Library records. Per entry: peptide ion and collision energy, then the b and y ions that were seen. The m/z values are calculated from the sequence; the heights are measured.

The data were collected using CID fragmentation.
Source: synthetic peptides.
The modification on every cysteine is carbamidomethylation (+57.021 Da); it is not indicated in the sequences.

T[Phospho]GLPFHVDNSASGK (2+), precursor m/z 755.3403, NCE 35
{579.781, 100%} <y11²⁺>|{1158.554, 24%} <y11>|{664.833, 23%} <y13²⁺>|{563.278, 7%} <y6>|{678.305, 7%} <y7>|{777.374, 7%} <y8>|{914.433, 6%} <y9>|{352.127, 5%} <b3>|
{457.720, 5%} <y9²⁺>|{636.323, 4%} <y12²⁺>|{733.307, 3%} <b6>|{947.402, 3%} <b8>|{1061.445, 2%} <b9>|{291.166, 1%} <y3>|{362.203, 1%} <y4>|{449.180, 1%} <b4>|
{596.248, 1%} <b5>

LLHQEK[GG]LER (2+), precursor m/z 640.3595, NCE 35
{527.275, 100%} <y7²⁺>|{916.485, 20%} <y6>|{583.817, 19%} <y8²⁺>|{788.426, 11%} <y5>|{364.234, 8%} <b3>|{659.383, 6%} <y4>|{1053.544, 5%} <y7>|{492.293, 4%} <b4>|
{621.336, 4%} <b5>|{1105.600, 4%} <b8>|{417.246, 3%} <y3>|{304.162, 2%} <y2>|{863.473, 2%} <b6>|{976.557, 2%} <b7>|{458.746, 1%} <y6²⁺>

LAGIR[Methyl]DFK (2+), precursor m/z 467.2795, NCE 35
{640.378, 100%} <b6>|{294.181, 66%} <y2>|{749.430, 10%} <y6>|{375.219, 9%} <y6²⁺>|{410.737, 9%} <y7²⁺>|{787.446, 6%} <b7>|{185.128, 3%} <b2>|{147.113, 2%} <y1>|
{355.234, 2%} <b4>|{579.325, 2%} <y4>|{820.468, 2%} <y7>|{242.150, 1%} <b3>

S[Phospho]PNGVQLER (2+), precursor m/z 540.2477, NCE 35
{701.394, 100%} <y6>|{417.246, 43%} <y3>|{408.222, 29%} <y7²⁺>|{545.304, 27%} <y4>|{304.162, 24%} <y2>|{644.373, 19%} <y5>|{265.058, 18%} <b2>|{175.119, 17%} <y1>|
{815.437, 15%} <y7>|{456.749, 12%} <y8²⁺>|{663.250, 10%} <b6>|{379.101, 9%} <b3>|{436.123, 9%} <b4>|{905.376, 8%} <b8>|{776.334, 6%} <b7>|{351.201, 3%} <y6²⁺>|
{322.690, 2%} <y5²⁺>|{273.156, 1%} <y4²⁺>

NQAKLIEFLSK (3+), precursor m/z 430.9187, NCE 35
{623.340, 100%} <y5>|{312.174, 96%} <y5²⁺>|{494.297, 49%} <y4>|{368.716, 28%} <y6²⁺>|{334.708, 25%} <b6²⁺>|{425.258, 20%} <y7²⁺>|{234.145, 18%} <y2>|{347.229, 16%} <y3>|
{736.424, 12%} <y6>|{247.652, 11%} <y4²⁺>|{399.229, 8%} <b7²⁺>|{588.853, 8%} <y10²⁺>|{278.166, 5%} <b5²⁺>|{529.306, 4%} <b9²⁺>|{555.325, 4%} <b5>|{147.113, 3%} <y1>|
{243.109, 3%} <b2>|{472.764, 3%} <b8²⁺>|{668.409, 2%} <b6>|{442.241, 1%} <b4>|{572.822, 1%} <b10²⁺>

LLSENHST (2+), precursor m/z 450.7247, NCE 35
{674.274, 100%} <y6>|{227.175, 32%} <b2>|{314.207, 4%} <b3>|{587.242, 4%} <y5>|{787.358, 4%} <y7>|{337.641, 3%} <y6²⁺>|{391.196, 3%} <b7²⁺>|{394.183, 2%} <y7²⁺>|
{458.199, 2%} <y4>|{694.352, 1%} <b6>|{781.384, 1%} <b7>

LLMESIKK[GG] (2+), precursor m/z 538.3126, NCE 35
{849.450, 100%} <y6>|{481.771, 81%} <y7²⁺>|{425.229, 78%} <y6²⁺>|{718.409, 55%} <y5>|{589.367, 47%} <y4>|{687.375, 39%} <b6>|{502.335, 35%} <y3>|{261.156, 33%} <y1>|
{487.258, 30%} <b4>|{227.175, 28%} <b2>|{389.251, 24%} <y2>|{359.708, 22%} <y5²⁺>|{815.470, 20%} <b7>|{574.291, 17%} <b5>|{358.216, 14%} <b3>|{962.534, 6%} <y7>|
{408.238, 4%} <b7²⁺>|{295.187, 3%} <y4²⁺>

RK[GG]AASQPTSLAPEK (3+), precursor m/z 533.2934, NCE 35
{421.735, 100%} <y8²⁺>|{378.709, 91%} <b6²⁺>|{521.275, 72%} <b9²⁺>|{842.462, 72%} <y8>|{613.336, 64%} <b11²⁺>|{756.411, 64%} <b6>|{726.384, 34%} <b13²⁺>|{373.208, 21%} <y3>|
{477.759, 21%} <b8²⁺>|{644.361, 16%} <y6>|{444.245, 12%} <y4>|{470.283, 10%} <b3>|{541.320, 10%} <b4>|{314.680, 8%} <b5²⁺>|{427.236, 7%} <b7²⁺>|{577.817, 7%} <b10²⁺>|
{628.353, 7%} <b5>|{745.409, 7%} <y7>|{485.764, 6%} <y9²⁺>|{557.329, 6%} <y5>|{187.108, 3%} <y3²⁺>|{600.317, 2%} <y12²⁺>|{271.164, 1%} <b4²⁺>|{322.684, 1%} <y6²⁺>|
{399.246, 1%} <b2>

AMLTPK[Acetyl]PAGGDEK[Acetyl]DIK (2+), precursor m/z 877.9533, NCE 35
{669.849, 100%} <y12²⁺>|{1071.532, 78%} <y10>|{1338.690, 58%} <y12>|{720.372, 52%} <y13²⁺>|{684.375, 12%} <b6>|{903.442, 9%} <y8>|{417.217, 8%} <b4>|{776.914, 6%} <y14²⁺>|
{1439.738, 5%} <y13>|{621.322, 4%} <y11²⁺>|{674.372, 4%} <y5>|{1241.637, 4%} <y11>|{1495.710, 4%} <b14>|{846.420, 3%} <y7>|{852.465, 3%} <b8>|{1608.794, 3%} <b15>|
{545.329, 2%} <y4>|{974.479, 2%} <y9>|{1081.535, 2%} <b11>|{1210.577, 2%} <b12>|{260.197, 1%} <y2>|{316.169, 1%} <b3>|{536.269, 1%} <y10²⁺>|{789.399, 1%} <y6>|
{842.435, 1%} <y15²⁺>|{909.486, 1%} <b9>|{1380.683, 1%} <b13>

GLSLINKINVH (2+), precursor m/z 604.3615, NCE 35
{1052.646, 100%} <b10>|{724.410, 82%} <y6>|{519.309, 81%} <y9²⁺>|{837.494, 56%} <y7>|{482.272, 26%} <y4>|{475.793, 25%} <y8²⁺>|{839.535, 22%} <b8>|{369.188, 18%} <y3>|
{953.578, 18%} <b9>|{258.145, 12%} <b3>|{371.229, 12%} <b4>|{484.313, 12%} <b5>|{255.145, 11%} <y2>|{1037.610, 11%} <y9>|{419.251, 9%} <y7²⁺>|{610.367, 7%} <y5>|
{726.451, 7%} <b7>|{950.578, 6%} <y8>|{575.851, 4%} <y10²⁺>|{526.827, 3%} <b10²⁺>|{362.709, 2%} <y6²⁺>|{477.293, 1%} <b9²⁺>